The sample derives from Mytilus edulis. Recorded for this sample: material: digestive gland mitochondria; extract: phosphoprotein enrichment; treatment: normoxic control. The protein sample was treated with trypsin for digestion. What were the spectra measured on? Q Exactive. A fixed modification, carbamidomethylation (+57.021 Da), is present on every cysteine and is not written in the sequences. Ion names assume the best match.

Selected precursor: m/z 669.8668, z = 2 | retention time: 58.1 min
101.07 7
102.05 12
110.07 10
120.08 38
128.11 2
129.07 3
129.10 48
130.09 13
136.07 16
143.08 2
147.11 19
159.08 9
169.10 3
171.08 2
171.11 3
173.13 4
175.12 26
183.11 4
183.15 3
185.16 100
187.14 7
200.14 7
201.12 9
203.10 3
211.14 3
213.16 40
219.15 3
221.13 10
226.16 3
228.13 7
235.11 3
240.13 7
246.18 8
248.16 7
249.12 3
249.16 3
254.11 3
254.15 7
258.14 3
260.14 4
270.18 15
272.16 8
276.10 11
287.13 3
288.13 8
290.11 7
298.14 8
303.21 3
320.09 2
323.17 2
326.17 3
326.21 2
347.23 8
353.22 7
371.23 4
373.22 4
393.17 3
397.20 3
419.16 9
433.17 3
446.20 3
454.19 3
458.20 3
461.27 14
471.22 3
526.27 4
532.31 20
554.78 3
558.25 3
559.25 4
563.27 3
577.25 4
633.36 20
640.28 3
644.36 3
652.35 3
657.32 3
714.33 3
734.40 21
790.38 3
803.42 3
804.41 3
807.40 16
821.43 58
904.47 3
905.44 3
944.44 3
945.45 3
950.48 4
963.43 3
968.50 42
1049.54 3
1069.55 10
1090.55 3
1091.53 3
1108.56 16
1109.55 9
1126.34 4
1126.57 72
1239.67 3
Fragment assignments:
147.11 → y(1)
246.18 → y(2)
347.23 → y(3)
461.27 → y(4)
532.31 → y(5)
633.36 → y(6)
734.40 → y(7)
821.43 → y(8)
968.50 → y(9)
1069.55 → y(10)
1126.57 → y(11)
213.16 → b(2)
270.18 → b(3)
371.23 → b(4)
129.10 → y(1)-H2O
130.09 → y(1)-NH3
803.42 → y(8)-H2O
804.41 → y(8)-NH3
950.48 → y(9)-H2O
526.27 → y(10)-H2O++
1108.56 → y(11)-H2O
1109.55 → y(11)-NH3
554.78 → y(11)-H2O++
353.22 → b(4)-H2O
185.16 → a(2)
159.08 → internal-GT
171.11 → internal-LG
173.13 → internal-TV-CO
183.11 → internal-TV-H2O
201.12 → internal-TV
203.10 → internal-TT
221.13 → internal-TF-CO
235.11 → internal-FS
249.12 → internal-TF
254.15 → internal-LGT-H2O
272.16 → internal-LGT
287.13 → internal-TAN
393.17 → internal-GTFS
120.08 → imm. F
Top hit: VLGTFSTTANTVK
Conf.: 99%
Next best: none found
PTMs: none
Chemical formula: C59H99N15O20
Calculated mass: 1337.7191 Da
Intensity explained: 69%
Bond coverage: 11 of 12
Source protein: SRPR (MEDL_50233, A0A8S3TVZ5)
Neutral mass: 1337.719 Da